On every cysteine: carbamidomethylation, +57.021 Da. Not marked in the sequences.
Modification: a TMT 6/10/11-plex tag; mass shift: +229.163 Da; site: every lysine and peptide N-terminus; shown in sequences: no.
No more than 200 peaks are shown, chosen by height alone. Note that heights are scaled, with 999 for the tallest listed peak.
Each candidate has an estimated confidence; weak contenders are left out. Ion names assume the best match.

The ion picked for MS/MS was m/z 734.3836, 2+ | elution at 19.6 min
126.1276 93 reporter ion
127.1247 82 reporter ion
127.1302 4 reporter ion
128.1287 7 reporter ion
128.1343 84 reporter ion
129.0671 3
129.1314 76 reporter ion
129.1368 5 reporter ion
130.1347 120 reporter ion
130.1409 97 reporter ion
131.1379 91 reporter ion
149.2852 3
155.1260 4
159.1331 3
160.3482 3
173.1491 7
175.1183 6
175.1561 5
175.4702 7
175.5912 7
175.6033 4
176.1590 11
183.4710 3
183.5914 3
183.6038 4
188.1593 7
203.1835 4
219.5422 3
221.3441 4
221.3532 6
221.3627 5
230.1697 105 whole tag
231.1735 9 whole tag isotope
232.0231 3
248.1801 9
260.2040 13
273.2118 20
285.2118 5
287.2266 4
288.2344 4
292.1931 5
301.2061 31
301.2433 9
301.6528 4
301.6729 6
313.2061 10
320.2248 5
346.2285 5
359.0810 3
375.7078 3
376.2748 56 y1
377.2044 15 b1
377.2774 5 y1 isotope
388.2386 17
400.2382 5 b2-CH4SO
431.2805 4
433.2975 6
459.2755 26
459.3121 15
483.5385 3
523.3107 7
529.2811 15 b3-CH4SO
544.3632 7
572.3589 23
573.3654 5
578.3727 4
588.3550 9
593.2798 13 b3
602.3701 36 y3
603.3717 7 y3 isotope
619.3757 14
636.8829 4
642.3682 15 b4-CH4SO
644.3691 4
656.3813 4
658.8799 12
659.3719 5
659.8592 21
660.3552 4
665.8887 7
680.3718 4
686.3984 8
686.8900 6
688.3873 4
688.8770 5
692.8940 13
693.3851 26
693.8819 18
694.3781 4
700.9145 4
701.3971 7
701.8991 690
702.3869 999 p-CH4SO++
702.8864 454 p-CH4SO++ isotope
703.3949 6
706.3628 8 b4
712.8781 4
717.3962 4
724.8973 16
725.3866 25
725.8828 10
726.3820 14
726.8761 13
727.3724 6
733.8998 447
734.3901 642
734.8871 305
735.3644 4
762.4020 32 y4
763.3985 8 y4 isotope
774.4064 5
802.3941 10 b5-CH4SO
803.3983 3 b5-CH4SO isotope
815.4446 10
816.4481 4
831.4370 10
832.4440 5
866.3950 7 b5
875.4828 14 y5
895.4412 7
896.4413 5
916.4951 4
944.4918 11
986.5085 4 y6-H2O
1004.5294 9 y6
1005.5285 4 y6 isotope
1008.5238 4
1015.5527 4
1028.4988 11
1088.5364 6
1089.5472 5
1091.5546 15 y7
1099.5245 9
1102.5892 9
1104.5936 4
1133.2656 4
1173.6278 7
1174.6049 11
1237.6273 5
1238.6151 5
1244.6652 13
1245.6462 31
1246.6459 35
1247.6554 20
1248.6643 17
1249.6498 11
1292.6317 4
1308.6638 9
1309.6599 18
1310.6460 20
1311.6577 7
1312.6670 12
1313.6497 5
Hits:
1. M[Oxidation]SEICPEK (fairly high, 90%)
Mods: oxidation on M1; Formula: C56[13C]8H108N12[15N]2O20S2; Calculated mass: 1466.7515 Da; Precursor error: +0.8 ppm; Intensity explained: 45%; Bonds covered: 6 of 7; From protein: Rhodanese domain-containing protein (DQK91_09835, A0A6P1ZHS7); Position in protein: 57-64; Protein's organism: Oceanidesulfovibrio marinus; Neutral mass: 1466.753 Da
Probable second peptide in the scan: ASAINEEM[Oxidation]K [z=2] - b2 388.2386; b3 459.2755; y2 523.3107; b4 572.3589; b5 686.3984; b6 815.4446; y5 895.4412; b7 944.4918; y6 1008.5238

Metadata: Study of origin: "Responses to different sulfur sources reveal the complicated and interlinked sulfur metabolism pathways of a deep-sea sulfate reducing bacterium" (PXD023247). Species: Oceanidesulfovibrio marinus. Proteins were digested with trypsin. Acquisition details: instrument Q Exactive Plus, fragmentation HCD.